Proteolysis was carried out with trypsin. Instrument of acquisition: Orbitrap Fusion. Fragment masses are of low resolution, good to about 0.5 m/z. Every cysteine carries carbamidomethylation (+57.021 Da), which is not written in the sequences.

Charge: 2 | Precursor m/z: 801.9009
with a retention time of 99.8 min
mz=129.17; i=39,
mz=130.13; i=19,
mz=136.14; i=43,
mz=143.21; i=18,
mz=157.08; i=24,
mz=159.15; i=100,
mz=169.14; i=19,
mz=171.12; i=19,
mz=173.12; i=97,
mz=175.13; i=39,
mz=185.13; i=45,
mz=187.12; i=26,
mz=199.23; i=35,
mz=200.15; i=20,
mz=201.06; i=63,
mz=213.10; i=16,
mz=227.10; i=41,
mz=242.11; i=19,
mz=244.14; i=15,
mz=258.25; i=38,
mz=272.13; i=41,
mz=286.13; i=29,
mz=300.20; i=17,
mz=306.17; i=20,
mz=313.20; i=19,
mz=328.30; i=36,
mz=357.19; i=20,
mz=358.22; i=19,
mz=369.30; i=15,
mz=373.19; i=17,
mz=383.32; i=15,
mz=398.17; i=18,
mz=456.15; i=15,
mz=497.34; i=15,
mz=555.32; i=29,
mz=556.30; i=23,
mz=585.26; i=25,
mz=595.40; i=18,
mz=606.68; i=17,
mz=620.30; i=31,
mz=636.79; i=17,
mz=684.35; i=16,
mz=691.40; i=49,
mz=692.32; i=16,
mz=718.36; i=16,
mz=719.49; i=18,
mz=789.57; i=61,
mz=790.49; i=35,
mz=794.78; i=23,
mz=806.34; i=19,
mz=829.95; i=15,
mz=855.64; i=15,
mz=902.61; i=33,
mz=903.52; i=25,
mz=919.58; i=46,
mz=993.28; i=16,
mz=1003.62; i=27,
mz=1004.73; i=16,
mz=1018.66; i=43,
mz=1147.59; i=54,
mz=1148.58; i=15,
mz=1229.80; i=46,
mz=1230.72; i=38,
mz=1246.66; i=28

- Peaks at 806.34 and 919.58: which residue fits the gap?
  Measured gap 113.24 versus residue mass 113.08: a match to leucine or isoleucine (L/I).

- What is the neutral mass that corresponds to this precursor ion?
  The neutral mass is 1601.787 Da, from (m/z − 1.00728) × 2.

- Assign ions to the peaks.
  a2: 143.21
y1-H2O: 157.08
immonium W: 159.15
b2: 171.12
y1: 175.13
y2: 306.17
b3: 357.19
b5: 585.26
y6: 620.30
b6: 684.35
y7: 691.40
y7 iso1: 692.32
y8: 806.34
y9: 919.58
y10: 1018.66
y11: 1147.59
y11 iso1: 1148.58
y12: 1246.66

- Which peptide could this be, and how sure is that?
  GIWVEVLDAGAGEMR
Certainty: 99%
Runners-up: none

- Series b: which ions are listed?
  b2, b3, b5 and b6.

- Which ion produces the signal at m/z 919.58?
  That's y9 at m/z 919.58, in other words the last 9 residues (LDAGAGEMR), charge 1+.

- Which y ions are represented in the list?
  y1, y2, y6, y7, y8, y9, y10, y11 and y12.

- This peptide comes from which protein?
  Acetyltransferase, GNAT family (MSMEI_2531, I7G8V0), residues 315 to 329; the same sequence is also encoded elsewhere (other genes: 1).